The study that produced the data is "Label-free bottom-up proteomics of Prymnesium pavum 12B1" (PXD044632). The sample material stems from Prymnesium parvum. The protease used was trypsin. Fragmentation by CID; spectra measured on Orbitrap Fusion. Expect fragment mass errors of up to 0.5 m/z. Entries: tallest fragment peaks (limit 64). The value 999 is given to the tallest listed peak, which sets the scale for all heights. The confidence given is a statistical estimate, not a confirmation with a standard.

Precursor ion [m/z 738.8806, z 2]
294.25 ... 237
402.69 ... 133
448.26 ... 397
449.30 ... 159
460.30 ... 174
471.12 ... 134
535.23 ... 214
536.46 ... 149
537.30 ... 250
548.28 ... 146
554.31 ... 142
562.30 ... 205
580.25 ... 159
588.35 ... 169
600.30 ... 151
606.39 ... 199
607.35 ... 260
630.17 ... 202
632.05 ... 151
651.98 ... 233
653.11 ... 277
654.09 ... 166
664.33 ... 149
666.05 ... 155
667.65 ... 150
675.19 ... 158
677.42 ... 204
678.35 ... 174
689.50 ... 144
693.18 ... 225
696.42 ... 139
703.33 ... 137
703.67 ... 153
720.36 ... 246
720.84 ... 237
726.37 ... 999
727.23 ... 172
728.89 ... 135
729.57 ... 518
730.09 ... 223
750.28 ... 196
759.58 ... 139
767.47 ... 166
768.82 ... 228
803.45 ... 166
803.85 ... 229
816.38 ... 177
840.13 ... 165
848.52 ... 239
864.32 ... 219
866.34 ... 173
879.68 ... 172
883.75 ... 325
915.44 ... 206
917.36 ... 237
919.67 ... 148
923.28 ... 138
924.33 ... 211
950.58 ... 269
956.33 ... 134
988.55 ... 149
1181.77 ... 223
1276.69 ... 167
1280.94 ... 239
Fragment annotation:
| m/z | ion |
|---|---|
| 562.30 | y6 |
| 879.68 | y9 |
| 950.58 | y10 |
| 1181.77 | y12 |
| 689.50 | y14^2 |
| 915.44 | b9 |
| 580.25 | b6-18 |
| 729.57 | parent-18^2 |
Shortlist:
1. VPVAC(cam)AGFLGSATAR, 90%
Monoisotopic mass: 1475.7555 Da